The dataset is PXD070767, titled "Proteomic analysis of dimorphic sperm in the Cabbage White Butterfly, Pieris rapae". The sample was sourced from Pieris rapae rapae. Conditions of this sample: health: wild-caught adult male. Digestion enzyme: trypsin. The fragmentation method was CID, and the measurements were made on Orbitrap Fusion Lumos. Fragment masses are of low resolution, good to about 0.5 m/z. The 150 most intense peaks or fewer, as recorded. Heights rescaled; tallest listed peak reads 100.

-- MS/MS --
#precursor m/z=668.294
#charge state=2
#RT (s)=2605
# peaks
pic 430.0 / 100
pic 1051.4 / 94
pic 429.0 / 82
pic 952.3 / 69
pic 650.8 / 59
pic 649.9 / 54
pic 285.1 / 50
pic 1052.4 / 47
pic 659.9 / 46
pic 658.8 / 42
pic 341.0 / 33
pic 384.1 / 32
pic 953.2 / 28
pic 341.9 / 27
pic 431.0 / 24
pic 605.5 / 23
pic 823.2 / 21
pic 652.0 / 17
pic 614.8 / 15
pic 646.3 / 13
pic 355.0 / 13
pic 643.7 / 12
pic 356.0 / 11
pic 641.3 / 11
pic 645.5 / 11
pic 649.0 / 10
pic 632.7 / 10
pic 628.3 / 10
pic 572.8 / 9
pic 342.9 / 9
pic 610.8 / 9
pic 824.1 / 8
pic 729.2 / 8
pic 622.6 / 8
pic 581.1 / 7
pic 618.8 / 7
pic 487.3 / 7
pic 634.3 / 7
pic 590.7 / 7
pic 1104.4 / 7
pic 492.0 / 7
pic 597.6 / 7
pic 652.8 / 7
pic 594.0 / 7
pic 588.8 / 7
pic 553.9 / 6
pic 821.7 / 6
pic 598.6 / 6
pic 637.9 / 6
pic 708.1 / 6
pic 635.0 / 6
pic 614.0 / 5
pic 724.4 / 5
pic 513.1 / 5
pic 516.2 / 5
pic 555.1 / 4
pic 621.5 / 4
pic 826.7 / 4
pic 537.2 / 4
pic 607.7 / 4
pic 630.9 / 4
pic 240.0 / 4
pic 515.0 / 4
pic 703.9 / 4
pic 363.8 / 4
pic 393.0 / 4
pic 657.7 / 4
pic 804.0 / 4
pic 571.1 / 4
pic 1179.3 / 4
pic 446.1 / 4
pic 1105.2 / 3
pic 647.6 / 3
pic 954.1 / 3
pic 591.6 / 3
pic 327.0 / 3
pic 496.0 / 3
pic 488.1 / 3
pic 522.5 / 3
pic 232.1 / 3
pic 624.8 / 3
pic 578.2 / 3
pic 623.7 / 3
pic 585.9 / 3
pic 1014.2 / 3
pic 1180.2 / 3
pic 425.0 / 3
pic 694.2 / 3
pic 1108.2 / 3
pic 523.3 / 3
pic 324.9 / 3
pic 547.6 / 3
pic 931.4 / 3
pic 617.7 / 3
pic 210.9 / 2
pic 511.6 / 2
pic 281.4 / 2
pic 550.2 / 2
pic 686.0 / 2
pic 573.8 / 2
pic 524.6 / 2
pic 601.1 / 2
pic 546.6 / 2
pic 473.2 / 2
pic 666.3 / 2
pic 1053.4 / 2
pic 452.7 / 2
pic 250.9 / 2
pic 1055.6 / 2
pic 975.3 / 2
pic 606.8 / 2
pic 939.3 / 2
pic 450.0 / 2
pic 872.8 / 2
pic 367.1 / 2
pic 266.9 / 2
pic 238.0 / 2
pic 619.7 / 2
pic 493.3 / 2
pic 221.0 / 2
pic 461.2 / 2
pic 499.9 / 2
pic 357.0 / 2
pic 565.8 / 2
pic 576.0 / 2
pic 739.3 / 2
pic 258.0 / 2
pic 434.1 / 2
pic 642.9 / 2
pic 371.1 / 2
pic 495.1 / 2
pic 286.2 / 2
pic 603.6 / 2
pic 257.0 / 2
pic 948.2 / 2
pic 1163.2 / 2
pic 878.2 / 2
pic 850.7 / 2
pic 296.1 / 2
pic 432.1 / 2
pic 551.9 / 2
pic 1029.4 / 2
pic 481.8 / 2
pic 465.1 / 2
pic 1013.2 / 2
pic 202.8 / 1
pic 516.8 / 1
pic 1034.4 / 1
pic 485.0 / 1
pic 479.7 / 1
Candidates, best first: {"[Carbamidomethyl]-VQVEDTDMEGR": "50%"}
Peak identities: y2 232.1, b2 285.1, b3 384.1, b5 628.3, parent-H2O²⁺ 658.8, b6 729.2, y7 823.2, y7+i 824.1, y8 952.3, y8+i 953.2, b8 975.3, y9 1051.4, y9+i 1052.4, b9 1104.4, b9+i 1105.2, y10 1179.3, y10+i 1180.2